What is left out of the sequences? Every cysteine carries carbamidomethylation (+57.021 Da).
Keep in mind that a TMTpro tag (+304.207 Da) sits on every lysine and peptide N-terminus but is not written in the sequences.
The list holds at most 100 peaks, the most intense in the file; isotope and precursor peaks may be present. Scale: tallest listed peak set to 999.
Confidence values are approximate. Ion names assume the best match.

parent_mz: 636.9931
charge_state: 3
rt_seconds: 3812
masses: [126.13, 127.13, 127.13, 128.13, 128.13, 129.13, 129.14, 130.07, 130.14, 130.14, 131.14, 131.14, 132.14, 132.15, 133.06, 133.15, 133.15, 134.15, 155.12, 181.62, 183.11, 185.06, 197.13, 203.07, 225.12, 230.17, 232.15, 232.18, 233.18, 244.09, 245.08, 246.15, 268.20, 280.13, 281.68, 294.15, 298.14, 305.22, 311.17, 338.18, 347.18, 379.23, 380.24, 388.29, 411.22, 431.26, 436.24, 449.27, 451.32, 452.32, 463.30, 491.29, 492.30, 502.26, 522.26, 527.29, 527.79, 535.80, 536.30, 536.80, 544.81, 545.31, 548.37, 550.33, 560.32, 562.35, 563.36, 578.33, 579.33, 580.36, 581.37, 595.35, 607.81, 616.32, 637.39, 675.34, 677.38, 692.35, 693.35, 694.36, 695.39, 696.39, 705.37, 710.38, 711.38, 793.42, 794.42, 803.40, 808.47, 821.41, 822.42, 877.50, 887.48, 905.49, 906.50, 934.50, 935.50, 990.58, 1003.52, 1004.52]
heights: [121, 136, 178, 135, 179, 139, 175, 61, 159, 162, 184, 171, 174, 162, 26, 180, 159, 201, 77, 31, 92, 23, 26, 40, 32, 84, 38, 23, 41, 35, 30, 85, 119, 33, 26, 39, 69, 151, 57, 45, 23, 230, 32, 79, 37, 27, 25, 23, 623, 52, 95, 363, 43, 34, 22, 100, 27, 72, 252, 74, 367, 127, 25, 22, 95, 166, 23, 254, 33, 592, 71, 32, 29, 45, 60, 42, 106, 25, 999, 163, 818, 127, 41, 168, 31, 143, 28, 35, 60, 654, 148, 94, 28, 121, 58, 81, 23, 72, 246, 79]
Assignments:
m/z 451.32: y1 +K
m/z 580.36: y2 +E
m/z 695.39: y3 +D
m/z 808.47: y4 +L
m/z 491.29: b1 +W
m/z 578.33: b2 +S
m/z 693.35: b3 +D
m/z 821.41: b4 +Q
m/z 934.50: b5 +L
m/z 562.35: y2-H2O
m/z 281.68: y2-H2O²⁺
m/z 677.38: y3-H2O
m/z 877.50: y5-H3PO4
m/z 990.58: y6-H3PO4
m/z 560.32: b2-H2O
m/z 675.34: b3-H2O
m/z 803.40: b4-H2O
m/z 1003.52: b6-H3PO4
m/z 463.30: a1
m/z 550.33: a2
m/z 793.42: a4
m/z 906.50: a5
m/z 185.06: int. SD-H2O
m/z 203.07: int. SD
m/z 244.09: int. DQ
m/z 245.08: int. DE
m/z 305.22: intact tag
m/z 126.13: reporter ion
m/z 127.13: reporter ion
m/z 127.13: reporter ion
m/z 128.13: reporter ion
m/z 128.13: reporter ion
m/z 129.13: reporter ion
m/z 129.14: reporter ion
m/z 130.14: reporter ion
m/z 130.14: reporter ion
m/z 131.14: reporter ion
m/z 131.14: reporter ion
m/z 132.14: reporter ion
m/z 132.15: reporter ion
m/z 133.15: reporter ion
m/z 133.15: reporter ion
m/z 134.15: reporter ion
m/z 452.32: y1+i
m/z 492.30: b1+i
m/z 563.36: y2-H2O+i
m/z 579.33: b2+i
m/z 581.37: y2+i
m/z 694.36: b3+i
m/z 696.39: y3+i
m/z 794.42: a4+i
m/z 822.42: b4+i
m/z 935.50: b5+i
m/z 1004.52: b6-H3PO4+i
Best hit: WSDQLS[Phospho]LDEK - 99%
Modified residues: phosphorylation on S6 | Formula: C69[13C]14H132N15[15N]4O29P | Precursor mass error: +2.5 ppm | Explained intensity: 75% | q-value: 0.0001 | Measured neutral mass: 1907.957 Da

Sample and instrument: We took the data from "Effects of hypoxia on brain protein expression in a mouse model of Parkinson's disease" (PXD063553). Sample organism: Mus musculus. Sample conditions: strain: C57BL/6J; material: substantia nigra; extract: phosphopeptide enrichment (Fe-NTA); method: TMTpro multiplex, Orbitrap LC-MS/MS; mixed conditions: alpha-synuclein monomer or preformed fibril injection, normoxia (21% oxygen) or hypoxia (11% oxygen). Enzyme: trypsin. Acquired with HCD fragmentation.